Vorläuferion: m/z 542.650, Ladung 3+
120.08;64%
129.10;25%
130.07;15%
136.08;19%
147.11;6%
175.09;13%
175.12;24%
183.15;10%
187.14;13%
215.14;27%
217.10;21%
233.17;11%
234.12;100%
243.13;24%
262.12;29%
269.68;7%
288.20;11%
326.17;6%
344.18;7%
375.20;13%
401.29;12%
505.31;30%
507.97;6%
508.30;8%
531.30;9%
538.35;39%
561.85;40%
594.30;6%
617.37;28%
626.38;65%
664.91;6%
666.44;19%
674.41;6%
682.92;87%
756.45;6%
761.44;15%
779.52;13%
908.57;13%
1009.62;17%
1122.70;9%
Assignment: NFLELTELKHILR
Estimated probability: 99%
Modified residues: none | Matched intensity: 80% | Precursor neutral mass: 1624.928 Da | Stretches of unproven order: none
Marked peaks: y1+ +R at 175.12, y2+ +L at 288.20, y3+ +I at 401.29, y4+ +H at 538.35, y4++ at 269.68, y5+ +K at 666.44, y6+ +L at 779.52, y7+ +E at 908.57, y8+ +T at 1009.62, y8++ at 505.31, y9+ +L at 1122.70, y9++ at 561.85, y10++ +E at 626.38, y11++ +L at 682.92, y12++ +F at 756.45, b2+ +NF at 262.12, b3+ +L at 375.20, y10-H2O++ at 617.37, a2+ at 234.12, internal LT-CO at 187.14, internal LT at 215.14, internal LE at 243.13, internal ELT-H2O at 326.17, internal ELT at 344.18, immonium F at 120.08

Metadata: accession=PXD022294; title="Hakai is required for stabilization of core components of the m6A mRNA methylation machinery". Taxon: Drosophila melanogaster. Sample conditions: strain: S2R+; material: cells; genotype: control knockdown (lacZ dsRNA). Digest: trypsin. The spectra come from Q Exactive Plus, and fragmentation was by HCD.